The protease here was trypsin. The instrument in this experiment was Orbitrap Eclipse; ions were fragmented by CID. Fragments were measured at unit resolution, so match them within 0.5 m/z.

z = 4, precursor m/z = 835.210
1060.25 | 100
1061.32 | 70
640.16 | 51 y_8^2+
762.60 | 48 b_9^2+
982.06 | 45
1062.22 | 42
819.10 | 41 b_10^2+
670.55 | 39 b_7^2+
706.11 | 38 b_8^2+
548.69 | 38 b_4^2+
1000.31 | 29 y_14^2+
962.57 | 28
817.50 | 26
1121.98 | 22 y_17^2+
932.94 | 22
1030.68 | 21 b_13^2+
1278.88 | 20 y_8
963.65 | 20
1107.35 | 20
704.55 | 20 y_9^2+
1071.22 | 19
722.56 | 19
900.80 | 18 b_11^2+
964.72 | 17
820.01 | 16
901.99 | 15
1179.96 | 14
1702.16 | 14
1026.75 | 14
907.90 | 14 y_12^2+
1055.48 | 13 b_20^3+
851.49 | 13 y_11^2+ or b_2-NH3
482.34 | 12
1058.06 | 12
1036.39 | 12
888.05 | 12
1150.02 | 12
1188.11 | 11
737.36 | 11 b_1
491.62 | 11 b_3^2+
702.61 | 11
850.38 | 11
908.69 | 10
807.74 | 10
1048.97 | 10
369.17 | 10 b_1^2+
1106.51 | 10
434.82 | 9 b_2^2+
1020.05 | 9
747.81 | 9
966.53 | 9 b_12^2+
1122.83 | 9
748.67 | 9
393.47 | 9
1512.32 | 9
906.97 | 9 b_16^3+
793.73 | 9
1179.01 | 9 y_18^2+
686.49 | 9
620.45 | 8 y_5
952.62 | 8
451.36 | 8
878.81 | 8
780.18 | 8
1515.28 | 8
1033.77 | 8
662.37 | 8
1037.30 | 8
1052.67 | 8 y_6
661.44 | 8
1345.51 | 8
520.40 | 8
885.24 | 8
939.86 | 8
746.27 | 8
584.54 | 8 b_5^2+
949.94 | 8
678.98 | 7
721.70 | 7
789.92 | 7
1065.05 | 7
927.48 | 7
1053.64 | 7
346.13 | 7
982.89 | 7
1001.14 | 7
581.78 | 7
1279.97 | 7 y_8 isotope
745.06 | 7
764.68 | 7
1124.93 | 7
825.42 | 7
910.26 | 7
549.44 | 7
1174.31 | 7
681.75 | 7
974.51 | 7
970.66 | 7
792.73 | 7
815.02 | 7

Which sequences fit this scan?
(+304.21)-K(+304.21)MIDAGDALIYMEPEK(+304.21)QVMSR (prob. 0.99)

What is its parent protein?
Leucine--tRNA ligase, cytoplasmic (LARS1, Q9P2J5), residues 497 to 517.